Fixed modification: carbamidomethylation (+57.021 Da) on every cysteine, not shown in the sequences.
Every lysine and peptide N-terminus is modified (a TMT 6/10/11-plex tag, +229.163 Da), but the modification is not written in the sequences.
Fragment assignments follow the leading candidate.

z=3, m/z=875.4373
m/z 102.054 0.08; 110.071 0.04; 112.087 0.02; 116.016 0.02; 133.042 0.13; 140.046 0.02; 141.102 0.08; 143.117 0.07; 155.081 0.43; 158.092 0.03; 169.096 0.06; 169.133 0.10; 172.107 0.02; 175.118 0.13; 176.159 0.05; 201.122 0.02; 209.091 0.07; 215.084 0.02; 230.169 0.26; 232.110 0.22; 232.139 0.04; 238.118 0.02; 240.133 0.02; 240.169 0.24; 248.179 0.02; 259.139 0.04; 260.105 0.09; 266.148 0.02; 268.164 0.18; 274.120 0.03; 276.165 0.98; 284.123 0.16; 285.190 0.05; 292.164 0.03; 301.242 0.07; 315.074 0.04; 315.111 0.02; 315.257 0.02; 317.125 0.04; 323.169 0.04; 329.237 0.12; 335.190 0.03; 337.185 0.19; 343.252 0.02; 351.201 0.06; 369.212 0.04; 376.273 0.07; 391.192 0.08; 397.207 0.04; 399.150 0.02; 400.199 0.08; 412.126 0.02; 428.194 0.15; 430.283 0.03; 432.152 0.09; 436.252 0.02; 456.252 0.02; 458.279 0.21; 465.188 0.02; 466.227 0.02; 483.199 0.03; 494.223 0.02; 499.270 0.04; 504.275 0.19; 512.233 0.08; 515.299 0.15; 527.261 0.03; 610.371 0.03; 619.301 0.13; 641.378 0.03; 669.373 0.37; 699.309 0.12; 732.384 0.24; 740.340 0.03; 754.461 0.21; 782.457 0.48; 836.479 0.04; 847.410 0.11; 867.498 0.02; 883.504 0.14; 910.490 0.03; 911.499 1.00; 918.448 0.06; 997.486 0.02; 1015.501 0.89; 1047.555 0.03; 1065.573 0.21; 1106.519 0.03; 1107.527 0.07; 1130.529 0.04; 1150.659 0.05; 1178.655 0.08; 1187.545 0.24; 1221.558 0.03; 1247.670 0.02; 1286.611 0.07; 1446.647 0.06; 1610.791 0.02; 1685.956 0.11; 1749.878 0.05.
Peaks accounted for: 175.12 (y1 +R) | 276.17 (y2 +T) | 391.19 (y3 +D) | 504.28 (y4 +I) | 619.30 (y5 +D) | 732.38 (y6 +I) | 847.41 (y7 +D) | 918.45 (y8 +A) | 1015.50 (y9 +P) | 1130.53 (y10 +D) | 1187.55 (y11 +G) | 1286.61 (y12 +V) | 1446.65 (y13 +C) | 329.24 (b1 +V) | 458.28 (b2 +E) | 515.30 (b3 +G) | 669.37 (b5 +PG) | 782.46 (b6 +I) | 911.50 (b7 +E) | 1065.57 (b9 +PG) | 1178.66 (b10 +I) | 158.09 (y1-NH3) | 259.14 (y2-NH3) | 997.49 (y9-H2O) | 1047.56 (b9-H2O) | 301.24 (a1) | 430.28 (a2) | 641.38 (a5) | 754.46 (a6) | 883.50 (a7) | 1150.66 (a10) | 141.10 (internal PA-CO) | 155.08 (internal GP) | 169.10 (internal PA) | 232.11 (internal CV-CO) | 260.11 (internal CV) | 268.16 (internal PGI) | 274.12 (internal IC) | 284.12 (internal EGP) | 317.13 (internal CVG) | 397.21 (internal PGIE) | 399.15 (internal DPAD) | 428.19 (internal PGIC) | 432.15 (internal CVGD) | 512.23 (internal PADID) | 527.26 (internal PGICV) | 102.05 (imm(E)) | 112.09 (imm(R-NH3)) | 133.04 (imm(C(cam))) | 230.17 (tag ion)
Proposed sequence: VEGPGIEPGICVGDPADIDIDTR 0.99
Modified residues: only the fixed ones
Elemental formula: C109[13C]4H183N28[15N]O40S
Calculated monoisotopic mass: 2623.3002 Da
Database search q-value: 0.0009
Protein: Calponin-homology (CH) domain-containing protein (NEMVEDRAFT_v1g239614, A7RNL3)
Position in protein: 1292-1314
Species: Nematostella vectensis
Precursor neutral mass: 2623.290 Da
Order taken from the database: P4-G5, P8-G9

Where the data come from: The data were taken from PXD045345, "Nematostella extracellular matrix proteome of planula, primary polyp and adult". The biological material was derived from Nematostella vectensis. The sample: material: decellularized mesoglea (extracellular matrix). Enzyme: trypsin. The data come from Q Exactive.